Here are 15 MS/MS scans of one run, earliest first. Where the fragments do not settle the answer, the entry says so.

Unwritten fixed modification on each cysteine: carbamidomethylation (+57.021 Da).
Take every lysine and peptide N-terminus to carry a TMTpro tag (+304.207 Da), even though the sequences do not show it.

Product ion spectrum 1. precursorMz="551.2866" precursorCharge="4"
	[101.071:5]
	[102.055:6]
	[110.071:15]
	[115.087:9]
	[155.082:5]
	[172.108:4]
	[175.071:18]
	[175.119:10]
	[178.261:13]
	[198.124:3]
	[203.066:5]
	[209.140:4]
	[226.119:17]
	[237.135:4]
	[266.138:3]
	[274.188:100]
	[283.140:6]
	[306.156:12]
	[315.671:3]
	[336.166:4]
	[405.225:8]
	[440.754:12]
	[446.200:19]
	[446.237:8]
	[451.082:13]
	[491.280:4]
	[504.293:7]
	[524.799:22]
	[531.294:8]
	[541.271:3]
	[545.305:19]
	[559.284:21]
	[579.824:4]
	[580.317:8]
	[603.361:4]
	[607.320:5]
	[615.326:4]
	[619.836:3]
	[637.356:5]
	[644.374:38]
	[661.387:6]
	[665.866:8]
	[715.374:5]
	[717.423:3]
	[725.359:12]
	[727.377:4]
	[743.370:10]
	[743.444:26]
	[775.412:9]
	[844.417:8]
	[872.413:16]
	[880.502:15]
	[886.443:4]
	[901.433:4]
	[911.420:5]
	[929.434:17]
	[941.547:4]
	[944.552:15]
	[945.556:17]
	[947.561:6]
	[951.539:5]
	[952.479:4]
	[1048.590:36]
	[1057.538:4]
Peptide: unknown

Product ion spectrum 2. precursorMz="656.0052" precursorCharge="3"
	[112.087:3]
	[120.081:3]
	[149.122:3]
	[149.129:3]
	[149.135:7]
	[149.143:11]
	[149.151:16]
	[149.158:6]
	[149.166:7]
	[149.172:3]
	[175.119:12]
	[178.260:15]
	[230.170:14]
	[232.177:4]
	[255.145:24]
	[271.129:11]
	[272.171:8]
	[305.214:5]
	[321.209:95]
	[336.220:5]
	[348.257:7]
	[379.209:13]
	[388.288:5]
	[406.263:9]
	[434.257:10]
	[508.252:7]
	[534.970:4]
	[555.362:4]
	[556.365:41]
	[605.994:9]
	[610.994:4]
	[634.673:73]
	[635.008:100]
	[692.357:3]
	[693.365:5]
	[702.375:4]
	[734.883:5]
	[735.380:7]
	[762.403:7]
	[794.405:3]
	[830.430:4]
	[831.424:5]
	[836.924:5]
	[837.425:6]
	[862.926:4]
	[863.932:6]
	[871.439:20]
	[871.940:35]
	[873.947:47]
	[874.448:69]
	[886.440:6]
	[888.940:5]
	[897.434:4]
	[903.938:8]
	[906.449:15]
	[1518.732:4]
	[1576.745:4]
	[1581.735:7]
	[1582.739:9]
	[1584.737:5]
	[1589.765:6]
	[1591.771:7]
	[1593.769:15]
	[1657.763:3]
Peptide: EM(ox)ANMKEEFGR [80%] or EMANM(ox)KEEFGR [10%]
The doubt is over which residue is modified.
Source protein: Myosin-6 (Myh6, Q02566)
Interpreted peaks (top candidate): 635.008 is precursor-CH4SO^3+i; 634.673 is precursor-CH4SO^3; 379.209 is y3; 175.119 is y1; 434.257 is b1; 406.263 is a1; 508.252 is y4; 305.214 is cleaved tag; 693.365 is y9^2; 702.375 is b4-CH4SO; 112.087 is R-NH3 immonium; 120.081 is F immonium; 794.405 is b8^2

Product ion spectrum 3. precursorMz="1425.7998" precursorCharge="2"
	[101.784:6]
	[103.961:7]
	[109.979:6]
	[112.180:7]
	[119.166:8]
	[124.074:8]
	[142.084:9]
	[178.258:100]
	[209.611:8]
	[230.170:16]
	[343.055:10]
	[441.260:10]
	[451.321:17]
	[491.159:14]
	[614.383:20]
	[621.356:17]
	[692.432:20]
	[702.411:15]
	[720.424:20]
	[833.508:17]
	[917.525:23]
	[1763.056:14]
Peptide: TQSVLKEPEPTDTTTYK [90%]
Mods: only the fixed ones
Error: +0.2 ppm
Source protein: NADH dehydrogenase [ubiquinone] flavoprotein 3, mitochondrial (Ndufv3, Q8BK30)
Interpreted peaks: 917.525 is y5; 720.424 is b4; 614.383 is y2; 692.432 is a4; 621.356 is b3; 833.508 is b5; 451.321 is y1; 702.411 is b4-H2O

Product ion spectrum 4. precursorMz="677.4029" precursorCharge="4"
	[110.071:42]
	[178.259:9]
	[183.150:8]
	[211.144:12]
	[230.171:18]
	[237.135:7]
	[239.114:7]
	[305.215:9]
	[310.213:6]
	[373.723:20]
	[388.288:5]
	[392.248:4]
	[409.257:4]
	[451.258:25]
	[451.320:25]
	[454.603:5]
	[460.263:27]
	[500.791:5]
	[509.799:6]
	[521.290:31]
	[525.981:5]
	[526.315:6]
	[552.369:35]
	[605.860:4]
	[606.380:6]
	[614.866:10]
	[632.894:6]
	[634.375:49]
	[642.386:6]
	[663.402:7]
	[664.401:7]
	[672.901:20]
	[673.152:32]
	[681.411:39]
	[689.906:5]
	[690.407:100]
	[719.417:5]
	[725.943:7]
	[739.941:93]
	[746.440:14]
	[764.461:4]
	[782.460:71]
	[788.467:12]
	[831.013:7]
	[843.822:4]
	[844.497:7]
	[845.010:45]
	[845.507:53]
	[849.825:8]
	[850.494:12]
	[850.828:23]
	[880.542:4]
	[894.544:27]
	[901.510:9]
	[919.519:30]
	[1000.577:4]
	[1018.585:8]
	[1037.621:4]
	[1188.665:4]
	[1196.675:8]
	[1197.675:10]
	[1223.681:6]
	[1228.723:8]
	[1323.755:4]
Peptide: SEIPTKDVPIVHTETK [99%]
Mods: only the fixed ones
Error: +1.5 ppm
Source protein: Protein 4.1 (Epb41, P48193)
Interpreted peaks: 690.407 is b7^2; 739.941 is b8^2; 782.460 is y4; 845.507 is internal PTKDV; 634.375 is b3; 845.010 is b10^2; 110.071 is H immonium; 681.411 is y3; 552.369 is y2; 673.152 is precursor-NH3^4; 521.290 is b2; 919.519 is y5; 894.544 is b11^2; 460.263 is y5^2; 451.258 is y5-H2O^2; 451.320 is y1; 672.901 is precursor-H2O^4; 746.440 is internal PTKD; 211.144 is internal IP; 788.467 is b9^2; 614.866 is y8^2; 901.510 is y5-H2O; 305.215 is cleaved tag; 1228.723 is y8; 183.150 is internal IP-CO; 1018.585 is y6; 239.114 is internal HT; 237.135 is internal VH; 664.401 is y9^2; 663.402 is y3-H2O; 632.894 is b6^2; 310.213 is internal VPI; 509.799 is y6^2; 642.386 is b12^3; 606.380 is a3; 500.791 is y6-H2O^2; 605.860 is y8-H2O^2; 392.248 is b1; 1000.577 is y6-H2O

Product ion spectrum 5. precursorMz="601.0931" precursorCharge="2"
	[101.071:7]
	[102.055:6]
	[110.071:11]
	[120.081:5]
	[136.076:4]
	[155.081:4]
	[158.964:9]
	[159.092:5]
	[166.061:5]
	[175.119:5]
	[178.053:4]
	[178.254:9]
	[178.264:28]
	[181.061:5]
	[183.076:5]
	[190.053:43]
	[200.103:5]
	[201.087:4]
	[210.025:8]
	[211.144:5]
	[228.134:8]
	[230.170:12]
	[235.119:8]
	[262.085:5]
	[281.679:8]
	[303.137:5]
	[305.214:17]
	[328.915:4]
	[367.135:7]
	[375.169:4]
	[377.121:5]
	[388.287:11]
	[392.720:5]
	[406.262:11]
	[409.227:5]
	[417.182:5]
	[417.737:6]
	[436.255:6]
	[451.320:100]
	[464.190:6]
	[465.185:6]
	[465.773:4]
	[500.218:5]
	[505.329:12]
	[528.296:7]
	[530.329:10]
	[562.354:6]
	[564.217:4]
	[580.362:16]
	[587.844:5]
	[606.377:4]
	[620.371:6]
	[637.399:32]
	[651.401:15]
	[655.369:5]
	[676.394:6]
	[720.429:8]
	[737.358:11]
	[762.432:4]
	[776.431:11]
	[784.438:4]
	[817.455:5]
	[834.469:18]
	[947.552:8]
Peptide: unidentified

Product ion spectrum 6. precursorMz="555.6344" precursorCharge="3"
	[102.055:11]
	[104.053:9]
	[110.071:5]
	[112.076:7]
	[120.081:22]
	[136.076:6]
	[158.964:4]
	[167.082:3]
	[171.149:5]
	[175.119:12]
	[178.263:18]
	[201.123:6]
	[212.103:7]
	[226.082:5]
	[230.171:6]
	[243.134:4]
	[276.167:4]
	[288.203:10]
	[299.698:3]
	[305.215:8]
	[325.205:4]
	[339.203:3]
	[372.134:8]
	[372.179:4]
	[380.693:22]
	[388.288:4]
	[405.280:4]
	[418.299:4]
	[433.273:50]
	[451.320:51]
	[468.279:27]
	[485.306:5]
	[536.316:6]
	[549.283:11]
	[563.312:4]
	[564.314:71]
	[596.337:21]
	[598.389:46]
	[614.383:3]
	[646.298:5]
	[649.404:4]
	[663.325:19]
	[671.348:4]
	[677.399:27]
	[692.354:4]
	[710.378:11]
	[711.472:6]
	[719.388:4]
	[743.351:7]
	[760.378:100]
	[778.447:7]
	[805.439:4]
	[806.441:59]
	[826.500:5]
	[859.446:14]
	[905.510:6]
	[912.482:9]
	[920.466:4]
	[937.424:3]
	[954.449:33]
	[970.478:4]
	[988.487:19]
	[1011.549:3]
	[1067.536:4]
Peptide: QMIEVPNCITR [99%]
Mods: only the fixed ones
Error: +6.2 ppm
Interpreted peaks: 760.378 is y6; 564.314 is b2; 806.441 is b4; 433.273 is b1; 677.399 is b3; 380.693 is y6^2; 988.487 is y8; 663.325 is y5; 859.446 is y7; 175.119 is y1; 549.283 is y4; 102.055 is E immonium; 104.053 is M immonium; 372.134 is internal PNC; 305.215 is cleaved tag; 743.351 is y6-NH3; 778.447 is a4; 212.103 is internal PN; 905.510 is b5; 536.316 is a2; 646.298 is y5-NH3; 243.134 is internal IE; 372.179 is y6-NH3^2; 276.167 is y2; 970.478 is y8-H2O; 405.280 is a1; 649.404 is a3

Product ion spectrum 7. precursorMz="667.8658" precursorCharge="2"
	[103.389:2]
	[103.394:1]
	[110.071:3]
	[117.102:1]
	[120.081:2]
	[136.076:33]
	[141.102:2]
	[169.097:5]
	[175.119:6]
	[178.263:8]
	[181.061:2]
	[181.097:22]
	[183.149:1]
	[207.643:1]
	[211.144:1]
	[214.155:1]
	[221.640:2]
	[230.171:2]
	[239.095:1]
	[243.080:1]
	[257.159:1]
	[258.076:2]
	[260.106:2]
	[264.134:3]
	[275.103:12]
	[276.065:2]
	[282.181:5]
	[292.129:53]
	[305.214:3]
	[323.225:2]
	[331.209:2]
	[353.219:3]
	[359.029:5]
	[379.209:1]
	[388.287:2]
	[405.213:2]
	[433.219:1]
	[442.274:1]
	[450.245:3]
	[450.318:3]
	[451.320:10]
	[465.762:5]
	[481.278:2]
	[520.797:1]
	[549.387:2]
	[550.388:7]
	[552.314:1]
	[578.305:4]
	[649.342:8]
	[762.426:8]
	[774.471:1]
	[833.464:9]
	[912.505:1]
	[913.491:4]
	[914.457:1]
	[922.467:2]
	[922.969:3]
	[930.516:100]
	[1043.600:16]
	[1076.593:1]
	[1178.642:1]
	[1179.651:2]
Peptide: no confident match

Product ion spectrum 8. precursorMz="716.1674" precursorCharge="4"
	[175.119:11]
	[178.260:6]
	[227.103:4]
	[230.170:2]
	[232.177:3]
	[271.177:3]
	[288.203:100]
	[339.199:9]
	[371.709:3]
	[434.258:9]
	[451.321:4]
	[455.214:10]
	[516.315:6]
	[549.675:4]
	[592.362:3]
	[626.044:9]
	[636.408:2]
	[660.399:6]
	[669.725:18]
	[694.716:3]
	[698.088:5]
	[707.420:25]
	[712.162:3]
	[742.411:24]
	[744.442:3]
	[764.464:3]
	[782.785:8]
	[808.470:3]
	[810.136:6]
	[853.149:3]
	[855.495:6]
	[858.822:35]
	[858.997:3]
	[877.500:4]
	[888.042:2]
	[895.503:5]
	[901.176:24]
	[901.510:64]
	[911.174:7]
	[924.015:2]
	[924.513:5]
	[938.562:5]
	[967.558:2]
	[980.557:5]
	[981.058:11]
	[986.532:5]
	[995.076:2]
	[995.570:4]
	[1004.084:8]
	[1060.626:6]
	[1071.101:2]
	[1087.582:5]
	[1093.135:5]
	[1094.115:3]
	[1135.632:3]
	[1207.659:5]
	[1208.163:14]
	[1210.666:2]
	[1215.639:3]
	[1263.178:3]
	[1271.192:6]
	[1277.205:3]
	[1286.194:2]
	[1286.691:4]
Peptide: ESRPVIVKEQTMLPELDLR [99%]
Mods: only the fixed ones
Error: +2.2 ppm
Source protein: Titin (Ttn, A2ASS6)
Interpreted peaks: 288.203 is y2; 858.822 is b17^3; 707.420 is b13^3; 742.411 is y6; 669.725 is b12^3; 175.119 is y1; 455.214 is internal PELD; 626.044 is b11^3; 339.199 is b3^2; 434.258 is b1; 782.785 is b15^3; 1004.084 is b12^2; 855.495 is y7; 1060.626 is b13^2; 516.315 is y4; 810.136 is y18^3; 986.532 is y8; 938.562 is b11^2; 1087.582 is y9; 1093.135 is y16^2; 227.103 is internal PE; 549.675 is b9^3; 995.570 is b12-NH3^2; 592.362 is b10^3; 271.177 is y2-NH3; 1215.639 is y10; 371.709 is y6^2; 995.076 is y14^2; 888.042 is b10^2

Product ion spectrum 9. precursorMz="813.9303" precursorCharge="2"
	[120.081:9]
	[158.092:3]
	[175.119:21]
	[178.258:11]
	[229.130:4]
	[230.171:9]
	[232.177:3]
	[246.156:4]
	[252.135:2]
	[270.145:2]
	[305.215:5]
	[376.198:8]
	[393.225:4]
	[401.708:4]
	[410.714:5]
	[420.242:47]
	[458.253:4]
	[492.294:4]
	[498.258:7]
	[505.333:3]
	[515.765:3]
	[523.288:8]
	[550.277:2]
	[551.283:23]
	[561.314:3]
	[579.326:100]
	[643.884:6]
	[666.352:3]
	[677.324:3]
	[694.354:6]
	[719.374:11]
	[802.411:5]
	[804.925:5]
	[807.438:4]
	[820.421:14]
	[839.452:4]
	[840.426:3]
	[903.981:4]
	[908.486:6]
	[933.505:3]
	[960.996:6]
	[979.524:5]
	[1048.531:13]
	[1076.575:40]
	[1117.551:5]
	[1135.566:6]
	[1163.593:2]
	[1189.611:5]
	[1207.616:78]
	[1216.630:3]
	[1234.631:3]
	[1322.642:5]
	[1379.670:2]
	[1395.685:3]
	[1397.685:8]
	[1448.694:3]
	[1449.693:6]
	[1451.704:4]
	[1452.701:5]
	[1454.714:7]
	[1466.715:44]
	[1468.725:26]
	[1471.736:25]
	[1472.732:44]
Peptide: DMPATIDSVFAR [99%]
Mods: only the fixed ones
Error: +3.2 ppm
Source protein: Nebulette (Nebl, Q0II04)
Interpreted peaks: 579.326 is y5; 1207.616 is y11; 420.242 is b1; 1076.575 is y10; 551.283 is b2; 175.119 is y1; 820.421 is b5; 1048.531 is b7; 719.374 is b4; 120.081 is F immonium; 523.288 is a2; 376.198 is y3-NH3; 498.258 is internal PATID; 908.486 is y8; 1135.566 is b8; 694.354 is y6; 1117.551 is b8-H2O; 1189.611 is y11-H2O; 804.925 is precursor-H2O^2; 802.411 is b5-H2O; 979.524 is y9; 305.215 is cleaved tag; 492.294 is y4; 393.225 is y3; 246.156 is y2; 807.438 is y7; 229.130 is y2-NH3; 561.314 is y5-H2O; 933.505 is b6; 158.092 is y1-NH3; 1234.631 is b9; 677.324 is y6-NH3; 1216.630 is b9-H2O; 252.135 is internal PAT-H2O; 270.145 is internal PAT

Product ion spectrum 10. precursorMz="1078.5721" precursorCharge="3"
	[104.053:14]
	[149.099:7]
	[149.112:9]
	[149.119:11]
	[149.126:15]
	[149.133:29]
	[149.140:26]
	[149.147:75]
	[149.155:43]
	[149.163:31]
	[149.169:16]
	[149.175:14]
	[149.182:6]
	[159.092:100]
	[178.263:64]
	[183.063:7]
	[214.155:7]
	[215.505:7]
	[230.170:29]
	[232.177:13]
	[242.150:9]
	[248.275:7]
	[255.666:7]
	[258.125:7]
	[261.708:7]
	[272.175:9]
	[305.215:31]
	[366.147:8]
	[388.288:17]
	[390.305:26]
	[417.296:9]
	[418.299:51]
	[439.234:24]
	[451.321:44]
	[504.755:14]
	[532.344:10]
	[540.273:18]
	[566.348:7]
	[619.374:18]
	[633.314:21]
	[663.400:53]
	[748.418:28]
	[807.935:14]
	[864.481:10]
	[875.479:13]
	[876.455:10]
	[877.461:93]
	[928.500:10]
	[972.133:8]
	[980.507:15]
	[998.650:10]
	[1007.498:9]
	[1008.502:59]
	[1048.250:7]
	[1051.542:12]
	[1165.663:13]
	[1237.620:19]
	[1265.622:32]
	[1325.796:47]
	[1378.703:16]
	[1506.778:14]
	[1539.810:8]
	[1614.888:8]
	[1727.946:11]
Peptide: IGGSEEMAWLQICEPTEKDK [99%]
Mods: only the fixed ones
Error: +0.5 ppm
Source protein: Myomesin 2 (Myom2, Q14BI5)
Interpreted peaks: 159.092 is W immonium; 877.461 is b6; 1008.502 is b7; 663.400 is y6^2; 418.299 is b1; 1325.796 is y6; 451.321 is y1; 1265.622 is b9; 305.215 is cleaved tag; 748.418 is b5; 390.305 is a1; 1237.620 is a9; 619.374 is b4; 1378.703 is b10; 980.507 is a7; 807.935 is y8^2; 1506.778 is b11; 104.053 is M immonium; 875.479 is internal PTEKD; 1727.946 is y9; 928.500 is y10^2; 998.650 is y3; 532.344 is b3; 864.481 is y9^2; 242.150 is internal LQ; 214.155 is internal LQ-CO; 566.348 is y2; 258.125 is internal AW

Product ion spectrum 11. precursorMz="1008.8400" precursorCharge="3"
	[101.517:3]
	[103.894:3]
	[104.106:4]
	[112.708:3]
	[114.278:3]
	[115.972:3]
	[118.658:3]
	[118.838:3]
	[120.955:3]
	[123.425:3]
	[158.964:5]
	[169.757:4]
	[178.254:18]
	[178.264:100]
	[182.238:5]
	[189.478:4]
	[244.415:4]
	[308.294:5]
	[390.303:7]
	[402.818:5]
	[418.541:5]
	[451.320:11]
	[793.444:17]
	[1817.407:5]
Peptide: no reliable match

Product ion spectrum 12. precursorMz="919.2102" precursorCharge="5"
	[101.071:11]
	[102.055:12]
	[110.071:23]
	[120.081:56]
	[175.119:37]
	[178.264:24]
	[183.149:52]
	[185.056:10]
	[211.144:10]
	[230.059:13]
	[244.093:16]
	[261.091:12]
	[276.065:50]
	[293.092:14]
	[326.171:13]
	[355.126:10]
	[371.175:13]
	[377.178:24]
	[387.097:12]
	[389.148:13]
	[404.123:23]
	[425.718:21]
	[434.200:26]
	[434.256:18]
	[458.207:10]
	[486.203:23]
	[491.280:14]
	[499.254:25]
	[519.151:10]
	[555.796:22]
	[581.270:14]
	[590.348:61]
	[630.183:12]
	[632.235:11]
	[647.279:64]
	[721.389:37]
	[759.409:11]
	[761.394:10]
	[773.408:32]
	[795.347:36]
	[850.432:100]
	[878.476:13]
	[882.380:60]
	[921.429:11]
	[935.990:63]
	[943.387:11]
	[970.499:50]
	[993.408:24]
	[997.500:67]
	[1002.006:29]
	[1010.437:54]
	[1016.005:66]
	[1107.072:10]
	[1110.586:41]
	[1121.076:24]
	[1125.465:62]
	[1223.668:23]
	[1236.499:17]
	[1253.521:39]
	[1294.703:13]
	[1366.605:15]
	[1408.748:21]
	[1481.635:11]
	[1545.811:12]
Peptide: EGVMEFLLANHPLDCPICDQGGECDLQDQSM(ox)MFGSDR [50%] or EGVMEFLLANHPLDCPICDQGGECDLQDQSMM(ox)FGSDR [45%]
The doubt is over which residue is modified.
Source protein: NADH-ubiquinone oxidoreductase 75 kDa subunit, mitochondrial (Ndufs1, Q91VD9)
Interpreted peaks (top candidate): 850.432 is b5; 997.500 is b6; 1016.005 is b15^2; 935.990 is b14^2; 1125.465 is y10-CH4SO; 590.348 is b3; 882.380 is y8-CH4SO; 120.081 is F immonium; 1010.437 is y9-CH4SO; 183.149 is internal PL-CO; 276.065 is internal DC; 1110.586 is b7; 1253.521 is y11-CH4SO; 175.119 is y1; 721.389 is b4; 795.347 is y7-CH4SO; 773.408 is b11^2; 434.200 is y4; 1121.076 is b17^2; 377.178 is y3; 486.203 is internal PLDC; 110.071 is H immonium; 1223.668 is b8; 404.123 is internal CDQ; 1408.748 is b10; 434.256 is b1; 244.093 is internal DQ; 1366.605 is y12-CH4SO; 581.270 is y5; 491.280 is b2; 878.476 is b13^2; 326.171 is internal PLD; 371.175 is internal CPI; 389.148 is internal LDC; 1294.703 is b9; 102.055 is E immonium; 261.091 is internal ME; 1545.811 is b11; 1481.635 is y13-CH4SO; 101.071 is Q immonium; 211.144 is internal PL

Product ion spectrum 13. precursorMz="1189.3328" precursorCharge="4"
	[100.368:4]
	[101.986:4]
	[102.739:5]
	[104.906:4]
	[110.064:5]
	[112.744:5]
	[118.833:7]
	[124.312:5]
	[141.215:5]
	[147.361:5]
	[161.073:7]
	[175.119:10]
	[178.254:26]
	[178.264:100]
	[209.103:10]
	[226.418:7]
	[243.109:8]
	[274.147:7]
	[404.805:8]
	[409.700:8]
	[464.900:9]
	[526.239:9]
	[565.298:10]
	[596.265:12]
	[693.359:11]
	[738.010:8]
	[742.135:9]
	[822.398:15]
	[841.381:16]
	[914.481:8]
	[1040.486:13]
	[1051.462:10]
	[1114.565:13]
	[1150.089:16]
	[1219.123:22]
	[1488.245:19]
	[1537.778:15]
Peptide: EMQENDASMQNVVFDYLHATAFQGTPLAQAVEGPSENVRR [60%] or none of these [40%]
Interpreted peaks: 1150.089 is y22^2; 822.398 is b4; 1114.565 is y21^2; 693.359 is b3; 175.119 is y1; 1051.462 is b6; 565.298 is b2; 914.481 is y8

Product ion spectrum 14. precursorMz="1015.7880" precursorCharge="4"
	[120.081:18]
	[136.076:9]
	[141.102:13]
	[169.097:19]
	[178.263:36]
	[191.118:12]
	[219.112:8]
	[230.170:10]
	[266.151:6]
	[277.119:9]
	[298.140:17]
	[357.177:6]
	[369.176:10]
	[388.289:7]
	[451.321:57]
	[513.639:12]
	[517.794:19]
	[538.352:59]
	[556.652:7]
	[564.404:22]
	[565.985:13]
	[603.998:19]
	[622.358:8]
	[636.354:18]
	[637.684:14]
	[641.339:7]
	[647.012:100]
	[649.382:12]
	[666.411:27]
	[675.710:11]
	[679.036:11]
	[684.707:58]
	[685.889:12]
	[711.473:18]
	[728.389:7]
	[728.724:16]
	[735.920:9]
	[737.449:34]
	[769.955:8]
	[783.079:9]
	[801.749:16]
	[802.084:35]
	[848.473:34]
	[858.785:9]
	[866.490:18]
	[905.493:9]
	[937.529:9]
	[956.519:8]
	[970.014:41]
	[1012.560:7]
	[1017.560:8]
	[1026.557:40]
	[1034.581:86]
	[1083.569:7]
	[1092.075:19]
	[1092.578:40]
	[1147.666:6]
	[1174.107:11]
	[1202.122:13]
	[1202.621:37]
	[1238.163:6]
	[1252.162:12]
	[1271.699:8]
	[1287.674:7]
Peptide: SAIRDNNPVVMLENELM(ox)YGVAFELPAEAQSK [45%] or SAIRDNNPVVM(ox)LENELMYGVAFELPAEAQSK [45%]
The doubt is over which residue is modified.
Source protein: Pyruvate dehydrogenase E1 component subunit beta, mitochondrial (Pdhb, Q9D051)
Interpreted peaks (top candidate): 1034.581 is y7; 538.352 is y2; 451.321 is y1; 848.473 is y5-H2O; 737.449 is y4; 666.411 is y3; 517.794 is y7^2; 120.081 is F immonium; 636.354 is b9^2; 866.490 is y5; 298.140 is internal PAE; 685.889 is b10^2; 649.382 is y3-NH3; 369.176 is internal PAEA; 937.529 is y6; 136.076 is Y immonium; 1017.560 is y7-NH3; 1271.699 is b9; 357.177 is internal LEN; 1147.666 is y8

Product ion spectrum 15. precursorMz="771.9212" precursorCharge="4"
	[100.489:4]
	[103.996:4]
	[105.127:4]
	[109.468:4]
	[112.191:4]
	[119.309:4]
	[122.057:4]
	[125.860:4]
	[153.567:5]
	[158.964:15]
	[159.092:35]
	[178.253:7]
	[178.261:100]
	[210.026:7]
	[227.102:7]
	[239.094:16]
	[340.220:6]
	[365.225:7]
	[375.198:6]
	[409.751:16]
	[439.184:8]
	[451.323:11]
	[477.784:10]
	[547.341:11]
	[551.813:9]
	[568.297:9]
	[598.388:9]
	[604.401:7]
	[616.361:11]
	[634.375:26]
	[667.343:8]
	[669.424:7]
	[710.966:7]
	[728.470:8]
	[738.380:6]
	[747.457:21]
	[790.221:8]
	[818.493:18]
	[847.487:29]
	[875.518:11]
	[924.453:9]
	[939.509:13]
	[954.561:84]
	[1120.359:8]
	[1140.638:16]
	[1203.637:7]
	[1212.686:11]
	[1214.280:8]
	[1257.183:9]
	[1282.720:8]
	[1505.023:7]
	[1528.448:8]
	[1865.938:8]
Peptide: ELSLAGSGSTPPTTAQAAWPEVLELVR [90%]
Mods: only the fixed ones
Error: +3.0 ppm
Source protein: Myosin light chain kinase 3 (Mylk3, Q3UIZ8)
Interpreted peaks: 954.561 is y8; 159.092 is W immonium; 634.375 is b3; 747.457 is b4; 818.493 is b5; 1140.638 is y9; 939.509 is y17^2; 875.518 is b6; 547.341 is b2; 616.361 is b3-H2O; 477.784 is y8^2; 568.297 is internal PEVLE; 1282.720 is y11; 728.470 is y6

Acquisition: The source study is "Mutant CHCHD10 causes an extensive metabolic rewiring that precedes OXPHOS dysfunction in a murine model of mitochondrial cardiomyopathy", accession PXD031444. The specimen is from Mus musculus. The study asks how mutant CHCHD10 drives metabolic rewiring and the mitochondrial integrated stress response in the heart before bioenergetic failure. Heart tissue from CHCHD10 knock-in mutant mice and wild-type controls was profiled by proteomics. Conditions of this sample: material: heart. Proteins were proteolysed with trypsin. Run on Orbitrap Fusion Lumos, fragmented with HCD.